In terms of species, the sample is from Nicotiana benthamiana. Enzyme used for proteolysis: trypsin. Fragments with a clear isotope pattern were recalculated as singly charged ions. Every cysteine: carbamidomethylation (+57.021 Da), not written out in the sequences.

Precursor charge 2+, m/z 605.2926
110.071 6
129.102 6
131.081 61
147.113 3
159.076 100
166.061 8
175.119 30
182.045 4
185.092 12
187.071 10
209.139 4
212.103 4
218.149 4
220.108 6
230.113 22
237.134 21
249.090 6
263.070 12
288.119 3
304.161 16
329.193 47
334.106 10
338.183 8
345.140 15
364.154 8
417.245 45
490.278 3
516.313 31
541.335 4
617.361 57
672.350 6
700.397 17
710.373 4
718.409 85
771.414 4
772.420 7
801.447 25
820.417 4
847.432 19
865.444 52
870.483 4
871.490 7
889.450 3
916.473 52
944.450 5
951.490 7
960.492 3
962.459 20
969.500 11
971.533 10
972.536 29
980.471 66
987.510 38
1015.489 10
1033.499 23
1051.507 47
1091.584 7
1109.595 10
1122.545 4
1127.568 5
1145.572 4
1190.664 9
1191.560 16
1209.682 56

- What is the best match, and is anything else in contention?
  SAADM(ox)TTVLER, high

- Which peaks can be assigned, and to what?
  a2 (131.081); b2 (159.076); y1 (175.119); int AD (187.071); b3-H2O (212.103); b3 (230.113); int M(ox)T (249.090); int DM(ox) (263.070); y2 (304.161); int ADM(ox) (334.106); b4 (345.140); y3 (417.245); y4 (516.313); y5 (617.361); y6-H2O (700.397); y6 (718.409); y7-CH4SO (801.447); y7-H2O (847.432); y7 (865.444); y8-CH4SO (916.473); y8-H2O (962.459); y8 (980.471); y9-CH4SO (987.510); y9-H2O (1033.499); y9 (1051.507); y10 (1122.545)